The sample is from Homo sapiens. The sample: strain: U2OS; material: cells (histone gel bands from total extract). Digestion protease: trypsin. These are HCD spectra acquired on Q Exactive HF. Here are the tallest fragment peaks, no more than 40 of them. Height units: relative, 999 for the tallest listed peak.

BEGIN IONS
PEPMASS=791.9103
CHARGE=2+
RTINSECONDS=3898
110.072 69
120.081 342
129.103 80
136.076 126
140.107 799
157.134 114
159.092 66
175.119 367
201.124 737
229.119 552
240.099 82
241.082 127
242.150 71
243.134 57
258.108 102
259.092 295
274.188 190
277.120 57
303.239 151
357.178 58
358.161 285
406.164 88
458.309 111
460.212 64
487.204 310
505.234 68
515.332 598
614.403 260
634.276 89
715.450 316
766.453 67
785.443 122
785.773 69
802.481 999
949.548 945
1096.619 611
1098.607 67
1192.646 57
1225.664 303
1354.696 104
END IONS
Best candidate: DLEEFFSTVGK[Propionyl]VR
Chance of being right: 90%
Modifications: propionylation on K11 | Molecular formula: C72H111N17O23 | Precursor mass error: +1.4 ppm | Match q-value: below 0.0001 | Taxon: Homo sapiens | Residues the ladder does not order: D1-L2
Matched peaks: imm F 120.08, y1 175.12, a2 201.12, b2 229.12, EE-18 internal 241.08, GK[Propionyl] internal 242.15, LE internal 243.13, EE internal 259.09, y2 274.19, EF internal 277.12, b3 358.16, EEF internal 406.16, y3 458.31, b4 487.20, y4 515.33, y5 614.40, b5 634.28, y6 715.45, y7 802.48, y8 949.55, y9 1096.62, y10 1225.66, y11 1354.70